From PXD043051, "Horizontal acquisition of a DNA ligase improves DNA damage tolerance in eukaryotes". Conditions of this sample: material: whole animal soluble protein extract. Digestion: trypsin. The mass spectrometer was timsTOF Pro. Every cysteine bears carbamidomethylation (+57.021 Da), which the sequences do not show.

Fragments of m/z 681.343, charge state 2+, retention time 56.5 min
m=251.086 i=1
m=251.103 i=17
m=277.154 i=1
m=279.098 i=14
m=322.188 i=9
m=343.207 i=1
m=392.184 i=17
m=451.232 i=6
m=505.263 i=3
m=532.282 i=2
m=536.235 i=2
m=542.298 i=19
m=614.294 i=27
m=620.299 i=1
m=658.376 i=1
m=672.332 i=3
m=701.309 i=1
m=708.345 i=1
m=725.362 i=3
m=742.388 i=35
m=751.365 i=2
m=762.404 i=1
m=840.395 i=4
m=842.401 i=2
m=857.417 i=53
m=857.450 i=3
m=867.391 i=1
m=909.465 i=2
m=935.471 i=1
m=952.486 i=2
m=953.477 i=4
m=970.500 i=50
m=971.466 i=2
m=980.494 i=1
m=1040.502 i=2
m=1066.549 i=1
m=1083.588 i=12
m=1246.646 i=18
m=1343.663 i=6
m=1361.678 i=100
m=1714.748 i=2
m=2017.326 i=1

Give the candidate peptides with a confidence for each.
#1 DYLLDKYEFR (99%)

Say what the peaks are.
322.19 y2, 451.23 y3, 614.29 y4, 742.39 y5, 857.42 y6, 970.50 y7, 1083.59 y8, 542.30 y8++, 1246.65 y9, 279.10 b2, 392.18 b3, 505.26 b4, 620.30 b5, 1040.50 b8, 725.36 y5-NH3, 840.40 y6-NH3, 952.49 y7-H2O, 953.48 y7-NH3, 1066.55 y8-NH3, 251.10 a2, 672.33 parent-H2O++, 1361.68 parent, 277.15 int YL, 536.24 int DKYE

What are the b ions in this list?
b2, b3, b4, b5 and b8.

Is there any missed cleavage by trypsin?
n = 1; after K6.

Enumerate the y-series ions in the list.
y2, y3, y4, y5, y6, y7, y8 and y9.